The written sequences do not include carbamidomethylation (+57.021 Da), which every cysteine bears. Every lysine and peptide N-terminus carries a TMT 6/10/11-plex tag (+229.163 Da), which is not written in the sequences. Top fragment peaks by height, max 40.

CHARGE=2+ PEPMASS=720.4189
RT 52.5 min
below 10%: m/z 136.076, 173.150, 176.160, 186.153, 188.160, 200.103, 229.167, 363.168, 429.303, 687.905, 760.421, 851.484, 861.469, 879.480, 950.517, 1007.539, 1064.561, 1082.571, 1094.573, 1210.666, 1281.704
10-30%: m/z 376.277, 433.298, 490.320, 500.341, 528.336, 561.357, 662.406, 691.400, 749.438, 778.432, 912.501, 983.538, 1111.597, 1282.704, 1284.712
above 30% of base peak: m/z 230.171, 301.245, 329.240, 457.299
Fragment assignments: 136.076 (imm. Y); 200.103 (int QA); 230.171 (intact tag); 301.245 (a1); 329.240 (b1); 363.168 (int QAY); 376.277 (y1); 429.303 (a2); 433.298 (y2); 457.299 (b2); 490.320 (y3); 500.341 (a3); 528.336 (b3); 561.357 (y4); 662.406 (y5); 691.400 (b4); 749.438 (y6); 760.421 (b5-H2O); 778.432 (b5); 851.484 (a6); 861.469 (b6-H2O); 879.480 (b6); 912.501 (y7); 950.517 (b7); 983.538 (y8); 1007.539 (b8); 1064.561 (b9); 1094.573 (y9-NH3); 1111.597 (y9)
Leading candidate: VQAYSTAGGK
ID confidence: 0.99
Explained intensity: 88%; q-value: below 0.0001; Protein match: Gap junction alpha-1 protein (Gja1, P23242); Organism: Mus musculus; Neutral mass: 1438.823 Da; Order not shown by the fragments: none

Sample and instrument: The material is from Mus musculus. The sample: material: spinal cord, Triton X-100 insoluble fraction; extract: 0.5% Triton X-100 insoluble fraction. The protein sample was treated with trypsin for digestion. Instrument = Orbitrap Fusion Lumos.